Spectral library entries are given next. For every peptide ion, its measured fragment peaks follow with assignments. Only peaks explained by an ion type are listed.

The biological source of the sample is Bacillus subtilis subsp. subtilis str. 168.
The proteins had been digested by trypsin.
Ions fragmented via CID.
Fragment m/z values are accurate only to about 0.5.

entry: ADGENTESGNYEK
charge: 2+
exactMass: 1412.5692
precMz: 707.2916
peaks:
  244.10: 29  # b3
  276.13: 65  # y2
  355.20: 42  # b4-H2O
  373.10: 89  # b4
  439.21: 171  # y3
  440.24: 34  # y3 13C
  469.19: 46  # b5-H2O
  487.24: 62  # b5
  521.28: 31  # y9++
  553.32: 129  # y4
  570.25: 75  # b6-H2O
  571.23: 81  # b6-NH3
  588.25: 52  # b6
  605.53: 180  # y11-H2O++
  610.36: 232  # y5
  611.33: 41  # y5 13C
  614.24: 117  # y11++
  671.96: 102  # y12++
  679.42: 44  # y6-H2O
  697.34: 888  # y6
  698.39: 1000  # parent-H2O++
  786.40: 56  # b8-H2O
  804.21: 39  # b8
  808.42: 58  # y7-H2O
  826.40: 416  # y7
  827.33: 38  # y7 13C
  927.45: 324  # y8
  928.51: 55  # y8 13C
  975.53: 65  # b10
  1024.46: 111  # y9-NH3
  1041.48: 430  # y9
  1042.55: 115  # y9 13C
  1121.58: 63  # b11-NH3
  1227.59: 63  # y11
  1249.56: 51  # b12-H2O
  1267.50: 94  # b12
Confidence: 99%

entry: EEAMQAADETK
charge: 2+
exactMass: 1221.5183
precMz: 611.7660
peaks:
  248.20: 47  # y2
  259.06: 43  # b2
  312.07: 180  # b3-H2O
  377.20: 56  # y3
  443.12: 269  # b4-H2O
  447.29: 127  # y8++
  461.24: 43  # b4
  482.72: 90  # y9++
  492.20: 421  # y4
  493.22: 49  # y4 13C
  545.39: 81  # y5-H2O
  547.42: 44  # y10++
  563.33: 476  # y5
  571.34: 376  # b5-H2O
  602.64: 469  # parent-H2O++
  634.38: 1000  # y6
  642.36: 451  # b6-H2O
  660.27: 48  # b6
  713.37: 242  # b7-H2O
  744.44: 59  # y7-H2O
  745.45: 179  # y7-NH3
  762.43: 734  # y7
  893.52: 202  # y8
  964.48: 253  # y9
  1058.56: 60  # b10-H2O
Confidence: 99%